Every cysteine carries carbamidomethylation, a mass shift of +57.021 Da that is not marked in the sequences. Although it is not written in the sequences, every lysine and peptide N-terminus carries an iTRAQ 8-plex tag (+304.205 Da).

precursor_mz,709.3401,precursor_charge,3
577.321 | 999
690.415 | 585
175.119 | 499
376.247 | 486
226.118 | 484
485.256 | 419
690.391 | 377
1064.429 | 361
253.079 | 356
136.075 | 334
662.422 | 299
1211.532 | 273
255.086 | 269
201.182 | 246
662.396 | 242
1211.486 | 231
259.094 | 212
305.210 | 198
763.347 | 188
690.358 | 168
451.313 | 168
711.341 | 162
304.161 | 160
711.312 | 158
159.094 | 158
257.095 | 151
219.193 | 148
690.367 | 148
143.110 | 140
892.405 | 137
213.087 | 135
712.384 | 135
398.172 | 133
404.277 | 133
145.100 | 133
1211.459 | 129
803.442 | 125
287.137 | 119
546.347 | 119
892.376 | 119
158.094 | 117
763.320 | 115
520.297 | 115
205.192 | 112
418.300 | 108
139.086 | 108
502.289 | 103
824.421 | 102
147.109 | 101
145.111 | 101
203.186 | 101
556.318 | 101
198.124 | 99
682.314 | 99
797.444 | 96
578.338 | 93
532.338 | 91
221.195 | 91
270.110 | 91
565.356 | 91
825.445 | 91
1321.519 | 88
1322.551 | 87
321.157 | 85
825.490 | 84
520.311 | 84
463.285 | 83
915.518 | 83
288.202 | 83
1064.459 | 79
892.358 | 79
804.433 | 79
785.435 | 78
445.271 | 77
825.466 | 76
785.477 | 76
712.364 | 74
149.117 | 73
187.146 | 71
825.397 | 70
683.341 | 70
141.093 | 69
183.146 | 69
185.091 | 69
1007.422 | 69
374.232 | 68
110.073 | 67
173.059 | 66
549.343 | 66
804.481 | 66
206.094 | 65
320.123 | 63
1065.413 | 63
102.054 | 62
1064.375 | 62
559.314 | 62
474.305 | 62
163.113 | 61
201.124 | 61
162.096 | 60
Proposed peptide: ASGGLPQFGDEYDFYR, near certain
Precursor error: -3.5 ppm
Explained intensity: 36%
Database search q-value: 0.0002
Protein's organism: Felis catus
Observed mass: 2124.998 Da
Assigned peaks: 102.05 (imm. E) | 136.08 (imm. Y) | 158.09 (y1-17) | 175.12 (y1) | 305.21 (intact tag) | 320.12 (internal FGD) | 321.16 (y2-17) | 376.25 (b1) | 445.27 (b2-18) | 463.29 (b2) | 485.26 (y3) | 502.29 (b3-18) | 520.30 (b3) | 559.31 (b4-18) | 577.32 (b4) | 690.42 (b5) | 763.35 (y5) | 892.38 (y6) | 915.52 (b7) | 1007.42 (y7) | 1064.43 (y8) | 1211.49 (y9) | 1322.55 (y10-17)

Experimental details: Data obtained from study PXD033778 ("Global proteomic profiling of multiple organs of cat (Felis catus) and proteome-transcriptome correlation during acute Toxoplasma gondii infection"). The sample is from Felis catus. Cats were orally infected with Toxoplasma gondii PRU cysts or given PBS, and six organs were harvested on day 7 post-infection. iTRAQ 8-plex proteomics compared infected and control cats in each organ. Experimental condition: time: 7 days post-infection. Proteins were digested with trypsin. Spectrometer: TripleTOF 5600.